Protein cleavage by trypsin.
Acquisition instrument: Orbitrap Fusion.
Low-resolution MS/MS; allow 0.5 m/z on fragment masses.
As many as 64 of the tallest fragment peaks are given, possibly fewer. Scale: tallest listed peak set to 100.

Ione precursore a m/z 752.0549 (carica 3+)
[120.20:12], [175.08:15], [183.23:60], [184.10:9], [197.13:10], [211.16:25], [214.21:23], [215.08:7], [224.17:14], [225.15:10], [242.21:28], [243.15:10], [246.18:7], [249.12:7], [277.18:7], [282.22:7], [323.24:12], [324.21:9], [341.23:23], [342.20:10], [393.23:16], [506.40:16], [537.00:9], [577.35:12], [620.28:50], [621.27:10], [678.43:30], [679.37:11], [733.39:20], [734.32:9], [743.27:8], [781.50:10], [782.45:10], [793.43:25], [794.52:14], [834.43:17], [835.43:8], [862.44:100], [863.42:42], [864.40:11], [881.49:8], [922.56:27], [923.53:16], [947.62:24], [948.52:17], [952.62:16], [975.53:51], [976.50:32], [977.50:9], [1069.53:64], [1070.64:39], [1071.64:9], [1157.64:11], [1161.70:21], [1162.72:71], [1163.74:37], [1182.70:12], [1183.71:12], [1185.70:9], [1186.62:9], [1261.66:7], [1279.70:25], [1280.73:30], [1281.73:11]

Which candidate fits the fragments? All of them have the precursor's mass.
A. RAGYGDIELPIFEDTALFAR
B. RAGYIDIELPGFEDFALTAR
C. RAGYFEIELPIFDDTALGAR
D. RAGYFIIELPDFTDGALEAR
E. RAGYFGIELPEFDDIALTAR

Answer: A, RAGYGDIELPIFEDTALFAR. Series b and y, matched ions: 19 for A, 10 for B, 4 for C, 3 for D and 4 for E.

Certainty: almost certain, 99%
Fragment ions: b8 862.44; y9 1069.53; b9 975.53; b6 620.28; b8 iso1 863.42; y9 iso1 1070.64; b9 iso1 976.50; y6 678.43; y8 922.56; b2-NH3 211.16; y11 1279.70; y7 793.43; b7 733.39; a8 834.43; y3 393.23; y8 iso1 923.53; y4 506.40; y1 175.08; y7 iso1 794.52; y5 577.35; immonium F 120.20; y10 1182.70; y6 iso1 679.37; b6 iso1 621.27; y3++ 197.13; b11 1185.70; b7 iso1 734.32; b10++ 537.00; y11-H2O 1261.66; y2 246.18